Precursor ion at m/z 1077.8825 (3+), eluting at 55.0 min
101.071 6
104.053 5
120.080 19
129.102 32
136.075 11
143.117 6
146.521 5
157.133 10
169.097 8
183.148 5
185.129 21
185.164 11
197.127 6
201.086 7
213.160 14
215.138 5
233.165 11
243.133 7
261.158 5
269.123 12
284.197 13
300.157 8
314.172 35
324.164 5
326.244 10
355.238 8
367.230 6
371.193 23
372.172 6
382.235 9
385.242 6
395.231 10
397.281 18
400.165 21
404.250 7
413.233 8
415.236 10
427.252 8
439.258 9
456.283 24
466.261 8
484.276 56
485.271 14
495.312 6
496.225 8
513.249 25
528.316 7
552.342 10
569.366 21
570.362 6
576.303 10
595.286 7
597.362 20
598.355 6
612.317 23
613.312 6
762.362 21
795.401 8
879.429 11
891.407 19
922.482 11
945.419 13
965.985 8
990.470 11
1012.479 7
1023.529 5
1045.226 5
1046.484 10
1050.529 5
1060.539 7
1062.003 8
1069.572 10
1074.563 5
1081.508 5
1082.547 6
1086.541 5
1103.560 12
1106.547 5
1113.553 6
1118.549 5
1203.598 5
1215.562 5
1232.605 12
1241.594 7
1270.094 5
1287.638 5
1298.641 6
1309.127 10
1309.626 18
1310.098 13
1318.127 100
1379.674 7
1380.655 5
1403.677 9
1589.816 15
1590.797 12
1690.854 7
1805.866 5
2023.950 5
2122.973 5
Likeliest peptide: LAELGIPGNMIVSMDTPLFELVEGEGDKEK
Est. probability: 99%
Modified residues: none
Error: +5.1 ppm
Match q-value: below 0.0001
Source protein: DNA gyrase subunit B (gyrB, B2URM5)
Annotated peaks:
ion	m/z
imm M	104.053
imm F	120.080
y1-H2O	129.102
a2	157.133
b2	185.129
int(IV-CO)	185.164
int(AE)	201.086
int(IV)	213.160
int(EL-CO)	215.138
int(LF-CO)	233.165
int(EL)	243.133
int(LF)	261.158
int(PGN)	269.123
int(LGI)	284.197
int(ELG)	300.157
b3	314.172
int(AELG)	371.193
int(PGNM)	400.165
y3	404.250
b4	427.252
a5	456.283
b5-H2O	466.261
b5	484.276
int(PGNMI)	513.249
a6	569.366
y5	576.303
b6	597.362
int(PGNMIV)	612.317
y7	762.362
y14++	795.401
y8	891.407
y9	990.470
y18++	1012.479
y19++	1062.003
y10-NH3	1086.541
y10	1103.560
y20++	1118.549
y11-NH3	1215.562
y11	1232.605
y24-H2O++	1309.127
y24-NH3++	1309.626
y24++	1318.127
y12	1379.674
y14	1589.816
y15	1690.854
y16	1805.866
y18	2023.950

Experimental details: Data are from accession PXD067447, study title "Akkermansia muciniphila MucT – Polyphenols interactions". The specimen is from Akkermansia muciniphila ATCC BAA-835. Conditions of this sample: strain: MucT (ATCC BAA-835); material: cells; medium: basal medium; treatment: vehicle control; time: 21 h. Digestion of the proteins employed trypsin. Fragment spectra were generated by HCD and measured on Orbitrap Exploris 480.